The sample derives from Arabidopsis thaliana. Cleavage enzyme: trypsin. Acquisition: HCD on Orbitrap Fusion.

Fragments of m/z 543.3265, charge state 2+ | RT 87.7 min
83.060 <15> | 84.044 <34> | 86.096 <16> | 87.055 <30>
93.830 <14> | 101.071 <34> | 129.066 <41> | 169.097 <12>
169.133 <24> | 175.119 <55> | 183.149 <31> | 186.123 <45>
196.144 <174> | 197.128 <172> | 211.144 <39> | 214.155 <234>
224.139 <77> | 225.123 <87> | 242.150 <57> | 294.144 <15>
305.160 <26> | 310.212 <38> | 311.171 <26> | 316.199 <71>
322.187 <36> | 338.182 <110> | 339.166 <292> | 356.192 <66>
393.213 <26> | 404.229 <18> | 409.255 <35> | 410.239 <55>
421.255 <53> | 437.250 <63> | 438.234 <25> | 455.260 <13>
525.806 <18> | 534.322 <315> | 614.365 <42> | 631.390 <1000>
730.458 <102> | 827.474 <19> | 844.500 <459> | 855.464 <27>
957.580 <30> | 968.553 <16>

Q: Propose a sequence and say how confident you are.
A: QINVPIVFR (99%)

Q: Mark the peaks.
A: 84.044 (immonium Q-NH3), 86.096 (immonium L/I), 87.055 (immonium N), 101.071 (a1), 169.133 (internal-VP-CO), 175.119 (y1), 183.149 (internal-PI-CO), 197.128 (internal-VP), 211.144 (internal-PI), 214.155 (a2), 224.139 (b2-H2O), 225.123 (b2-NH3), 242.150 (b2), 305.160 (y2-NH3), 310.212 (internal-VPI), 311.171 (internal-NVP), 316.199 (y5(2+)), 322.187 (y2), 338.182 (b3-H2O), 339.166 (b3-NH3), 356.192 (b3), 404.229 (y3-NH3), 421.255 (y3), 437.250 (b4-H2O), 438.234 (b4-NH3), 455.260 (b4), 534.322 (prec-H2O(2+)), 614.365 (y5-NH3), 631.390 (y5), 730.458 (y6), 827.474 (y7-NH3), 844.500 (y7), 957.580 (y8)

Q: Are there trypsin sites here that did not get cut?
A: Missed cleavages: none.

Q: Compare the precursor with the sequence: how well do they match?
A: From the calculated m/z, 543.3269, an error of -0.8 ppm follows.

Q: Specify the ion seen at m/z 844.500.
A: The peak at m/z 844.500 is assigned to y7, which represents the last 7 residues (NVPIVFR), charge 1+.